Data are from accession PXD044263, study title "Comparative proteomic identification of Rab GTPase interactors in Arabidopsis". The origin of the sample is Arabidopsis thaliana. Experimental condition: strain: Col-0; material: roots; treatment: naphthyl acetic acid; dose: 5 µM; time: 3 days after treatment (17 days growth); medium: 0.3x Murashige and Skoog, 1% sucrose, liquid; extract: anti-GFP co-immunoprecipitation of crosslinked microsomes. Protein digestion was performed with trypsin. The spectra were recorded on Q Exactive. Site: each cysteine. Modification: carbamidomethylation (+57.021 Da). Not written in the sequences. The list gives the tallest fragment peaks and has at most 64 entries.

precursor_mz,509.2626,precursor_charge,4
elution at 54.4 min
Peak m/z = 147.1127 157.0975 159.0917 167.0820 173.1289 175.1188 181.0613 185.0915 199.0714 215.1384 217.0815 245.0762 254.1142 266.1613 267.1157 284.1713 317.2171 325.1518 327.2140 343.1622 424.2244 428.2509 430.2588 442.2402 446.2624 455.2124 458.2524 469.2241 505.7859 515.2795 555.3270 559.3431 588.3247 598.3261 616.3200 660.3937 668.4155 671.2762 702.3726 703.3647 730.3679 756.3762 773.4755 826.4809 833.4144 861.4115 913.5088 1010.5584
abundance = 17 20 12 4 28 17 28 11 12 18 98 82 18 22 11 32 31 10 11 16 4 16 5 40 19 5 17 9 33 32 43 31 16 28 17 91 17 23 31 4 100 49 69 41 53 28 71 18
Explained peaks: 147.1127 (y1 +K), 284.1713 (y2 +H), 442.2402 (y4 +GT), 555.3270 (y5 +L), 668.4155 (y6 +L), 826.4809 (y8 +SA), 913.5088 (y9 +S), 1010.5584 (y10 +P), 505.7859 (y10++), 327.2140 (b3 +RLG), 458.2524 (b4 +M), 515.2795 (b5 +G), 616.3200 (b6 +T), 730.3679 (b7 +N), 861.4115 (b8 +M), 266.1613 (y2-H2O), 424.2244 (y4-H2O), 430.2588 (a4), 588.3247 (a6), 702.3726 (a7), 833.4144 (a8), 343.1622 (internal PSSA)
Interpretation: RLGMGTNMYPSSALLGTHK, very high
Modified residues: none
Precursor mass error: +1.3 ppm
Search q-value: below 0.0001
Precursor neutral mass: 2033.021 Da